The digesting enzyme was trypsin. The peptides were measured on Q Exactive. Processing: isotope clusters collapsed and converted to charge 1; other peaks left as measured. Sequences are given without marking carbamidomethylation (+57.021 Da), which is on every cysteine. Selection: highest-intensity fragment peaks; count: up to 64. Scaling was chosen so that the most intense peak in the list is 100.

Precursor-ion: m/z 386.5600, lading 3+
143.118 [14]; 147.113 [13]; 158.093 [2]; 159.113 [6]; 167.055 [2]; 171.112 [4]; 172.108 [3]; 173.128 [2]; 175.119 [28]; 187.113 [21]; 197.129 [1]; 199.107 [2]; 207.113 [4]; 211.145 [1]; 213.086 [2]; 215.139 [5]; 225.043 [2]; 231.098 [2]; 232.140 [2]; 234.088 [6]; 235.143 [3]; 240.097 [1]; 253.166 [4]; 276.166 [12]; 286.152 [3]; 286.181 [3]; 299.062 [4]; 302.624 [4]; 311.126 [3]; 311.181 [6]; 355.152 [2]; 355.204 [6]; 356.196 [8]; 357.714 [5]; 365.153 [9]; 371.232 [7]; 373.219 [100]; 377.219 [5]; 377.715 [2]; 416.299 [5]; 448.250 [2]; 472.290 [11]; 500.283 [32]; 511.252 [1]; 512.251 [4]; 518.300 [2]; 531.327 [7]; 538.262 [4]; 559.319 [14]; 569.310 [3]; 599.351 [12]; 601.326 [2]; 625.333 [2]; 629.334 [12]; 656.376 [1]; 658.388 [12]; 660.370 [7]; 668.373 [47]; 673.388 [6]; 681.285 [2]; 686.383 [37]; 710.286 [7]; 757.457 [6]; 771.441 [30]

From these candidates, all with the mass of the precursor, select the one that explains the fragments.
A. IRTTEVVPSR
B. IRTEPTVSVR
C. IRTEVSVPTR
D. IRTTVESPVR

IRTEVSVPTR (C).

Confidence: 0.99
Peaks accounted for: y(3) (373.219), b(6)-H2O (668.373), b(6) (686.383), b(4) (500.283), y(1) (175.119), y(3)++ (187.113), y(5) (559.319), y(2) (276.166), y(6) (658.388), b(5) (599.351), y(4) (472.290), y(3)-NH3 (356.196), b(2)-NH3 (253.166), internal PT-CO (171.112), internal PT (199.107), y(1)-NH3 (158.093), internal TE (231.098), internal TE-H2O (213.086), internal VP (197.129)